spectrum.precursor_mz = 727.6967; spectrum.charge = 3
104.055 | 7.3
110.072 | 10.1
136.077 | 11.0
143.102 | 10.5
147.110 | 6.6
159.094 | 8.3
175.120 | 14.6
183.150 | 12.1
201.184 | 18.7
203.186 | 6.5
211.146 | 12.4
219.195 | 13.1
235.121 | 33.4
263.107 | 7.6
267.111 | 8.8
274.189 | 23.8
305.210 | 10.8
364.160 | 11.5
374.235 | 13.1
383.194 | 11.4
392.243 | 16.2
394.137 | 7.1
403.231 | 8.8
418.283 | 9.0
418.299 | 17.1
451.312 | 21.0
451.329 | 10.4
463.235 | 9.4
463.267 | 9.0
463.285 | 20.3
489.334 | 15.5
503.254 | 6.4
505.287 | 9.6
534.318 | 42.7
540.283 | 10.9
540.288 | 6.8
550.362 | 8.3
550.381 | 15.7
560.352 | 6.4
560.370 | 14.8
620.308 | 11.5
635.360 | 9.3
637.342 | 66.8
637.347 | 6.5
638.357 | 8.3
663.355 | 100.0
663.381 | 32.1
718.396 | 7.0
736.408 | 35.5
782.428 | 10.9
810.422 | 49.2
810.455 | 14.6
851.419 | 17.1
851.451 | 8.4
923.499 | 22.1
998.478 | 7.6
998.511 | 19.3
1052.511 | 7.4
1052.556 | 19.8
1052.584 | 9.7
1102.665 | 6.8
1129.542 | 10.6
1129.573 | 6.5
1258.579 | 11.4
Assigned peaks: 175.12 y1; 274.19 y2; 403.23 y3; 540.29 y4; 637.34 y5; 736.41 y6; 851.45 y7; 998.51 y8; 1129.54 y9; 1258.58 y10; 392.24 b1; 463.29 b2; 534.32 b3; 663.36 b4; 810.42 b5; 923.50 b6; 1052.56 b7; 620.31 y5-NH3; 718.40 y6-H2O; 235.12 int(PH); 267.11 int(HE); 364.16 int(PHE); 104.06 imm(M); 110.07 imm(H); 305.21 whole tag
What it could be:
#1 [+304.2054]-SAAEFLEMFDVPHEVR, probability 99%
Formula: C91[13C]7H149N24[15N]O29S
Intensity explained: 57%
Backbone bonds with an ion: 15 of 15
Measured neutral mass: 2180.068 Da

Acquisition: Sample: Arachis hypogaea. Sample details: run type: fraction series; material: shell; extract: high-pH reversed-phase peptide fraction; itraq channels: mixed treatment conditions. Digestion enzyme: trypsin. The measurements were made on TripleTOF 5600.